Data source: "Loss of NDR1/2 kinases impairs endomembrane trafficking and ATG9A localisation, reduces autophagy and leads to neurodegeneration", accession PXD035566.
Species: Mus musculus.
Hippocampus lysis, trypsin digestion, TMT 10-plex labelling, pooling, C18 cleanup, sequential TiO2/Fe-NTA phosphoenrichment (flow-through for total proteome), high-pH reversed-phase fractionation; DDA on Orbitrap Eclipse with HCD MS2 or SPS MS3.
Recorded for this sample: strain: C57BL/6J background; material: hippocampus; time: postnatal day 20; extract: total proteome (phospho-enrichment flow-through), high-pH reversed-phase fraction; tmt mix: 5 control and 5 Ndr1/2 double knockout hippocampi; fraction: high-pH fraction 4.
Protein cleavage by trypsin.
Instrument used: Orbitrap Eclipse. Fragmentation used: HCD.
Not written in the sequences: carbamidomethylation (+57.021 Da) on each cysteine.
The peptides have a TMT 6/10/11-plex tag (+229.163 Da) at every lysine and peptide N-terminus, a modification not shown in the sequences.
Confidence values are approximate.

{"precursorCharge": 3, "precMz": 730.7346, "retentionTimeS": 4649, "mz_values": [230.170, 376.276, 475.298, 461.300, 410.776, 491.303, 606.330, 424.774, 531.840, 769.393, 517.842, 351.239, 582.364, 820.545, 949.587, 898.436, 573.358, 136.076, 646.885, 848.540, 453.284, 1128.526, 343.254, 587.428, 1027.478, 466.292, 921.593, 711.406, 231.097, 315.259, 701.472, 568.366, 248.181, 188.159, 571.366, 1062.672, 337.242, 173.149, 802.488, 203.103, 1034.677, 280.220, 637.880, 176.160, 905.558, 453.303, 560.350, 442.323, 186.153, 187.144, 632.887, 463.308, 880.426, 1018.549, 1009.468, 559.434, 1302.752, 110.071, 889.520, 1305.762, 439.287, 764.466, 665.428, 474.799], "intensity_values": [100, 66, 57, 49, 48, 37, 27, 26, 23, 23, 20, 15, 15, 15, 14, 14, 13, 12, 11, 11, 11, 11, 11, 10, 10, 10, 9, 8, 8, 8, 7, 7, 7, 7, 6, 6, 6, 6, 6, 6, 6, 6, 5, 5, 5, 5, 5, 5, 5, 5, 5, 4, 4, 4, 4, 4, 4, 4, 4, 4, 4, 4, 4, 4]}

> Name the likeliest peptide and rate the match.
{"KGGFTLTEEYDDK": "confident"}

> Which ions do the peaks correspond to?
y1 376.28, y2 491.30, y3 606.33, y4 769.39, y5 898.44, y6 1027.48, y7 1128.53, b1 587.43, b3 701.47, b3^2 351.24, b4 848.54, b4^2 424.77, b5 949.59, b5^2 475.30, b6 1062.67, b6^2 531.84, b7^2 582.36, b8^2 646.89, b9^2 711.41, y5-H2O 880.43, y6-H2O 1009.47, b5-H2O^2 466.29, b7-H2O^2 573.36, b8-H2O^2 637.88, a1 559.43, a4 820.55, a5 921.59, a6 1034.68, int. TE-CO 203.10, int. TE 231.10, imm Y 136.08, cleaved tag 230.17

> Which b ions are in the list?
b1, b3, b4, b5, b6, b7, b8 and b9.

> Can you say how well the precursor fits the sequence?
Computed m/z 730.7348, giving -0.2 ppm error.

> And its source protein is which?
J domain-containing protein (Slc8a1, Q8BXB3), residues 527 to 539.

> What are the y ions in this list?
y1, y2, y3, y4, y5, y6 and y7.